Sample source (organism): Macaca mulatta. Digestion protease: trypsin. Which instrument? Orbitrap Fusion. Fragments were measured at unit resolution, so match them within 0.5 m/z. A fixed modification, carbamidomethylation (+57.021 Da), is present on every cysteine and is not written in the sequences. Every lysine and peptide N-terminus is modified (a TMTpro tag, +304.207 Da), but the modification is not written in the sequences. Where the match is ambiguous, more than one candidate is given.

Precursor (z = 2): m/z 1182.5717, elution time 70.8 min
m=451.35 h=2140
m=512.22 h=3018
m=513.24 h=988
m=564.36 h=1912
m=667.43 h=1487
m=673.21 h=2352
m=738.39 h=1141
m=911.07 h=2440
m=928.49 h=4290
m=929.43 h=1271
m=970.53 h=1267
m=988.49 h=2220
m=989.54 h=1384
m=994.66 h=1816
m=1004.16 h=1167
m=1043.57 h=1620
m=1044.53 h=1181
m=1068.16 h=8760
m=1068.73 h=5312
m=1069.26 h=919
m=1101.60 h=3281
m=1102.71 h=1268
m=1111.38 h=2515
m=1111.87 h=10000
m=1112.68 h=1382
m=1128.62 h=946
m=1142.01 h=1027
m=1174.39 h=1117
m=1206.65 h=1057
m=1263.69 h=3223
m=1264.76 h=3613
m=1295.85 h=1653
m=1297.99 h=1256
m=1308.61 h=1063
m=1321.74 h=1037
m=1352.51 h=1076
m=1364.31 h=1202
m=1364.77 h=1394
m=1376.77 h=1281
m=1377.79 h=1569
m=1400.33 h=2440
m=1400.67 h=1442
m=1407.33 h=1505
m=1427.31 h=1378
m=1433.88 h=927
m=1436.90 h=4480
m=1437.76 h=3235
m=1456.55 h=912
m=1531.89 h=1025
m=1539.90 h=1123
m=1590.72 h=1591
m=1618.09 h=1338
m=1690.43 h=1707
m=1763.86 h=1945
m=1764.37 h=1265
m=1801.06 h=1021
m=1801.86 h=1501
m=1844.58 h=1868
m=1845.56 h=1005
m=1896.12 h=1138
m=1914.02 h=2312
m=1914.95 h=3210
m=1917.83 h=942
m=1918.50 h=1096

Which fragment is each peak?
- y1 +K, 451.35
- y3 +TD, 667.43
- y5 +CT, 928.49
- y6 +D, 1043.57
- y7 +Y, 1206.65
- y8 +G, 1263.69
- y9 +L, 1376.77
- y10 +Y, 1539.90
- b2 +CV, 564.36
- b4 +SS, 738.39
- b6 +SY, 988.49
- b7 +L, 1101.60
- b9 +GY, 1321.74
- b10 +D, 1436.90
- b6-H2O, 970.53
- y5 iso1, 929.43
- b6 iso1, 989.54
- y6 iso1, 1044.53
- b7 iso1, 1102.71
- b10 iso1, 1437.76

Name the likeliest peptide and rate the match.
CVSSSYLGYDCTTDK (firm)

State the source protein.
Disintegrin and metalloproteinase domain-containing protein 2 (ADAM2, F7HJK0), residues 606 to 620; the same sequence is also encoded elsewhere (other genes: 1).

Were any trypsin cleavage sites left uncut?
No missed sites.

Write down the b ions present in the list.
b2, b4, b6, b7, b9 and b10.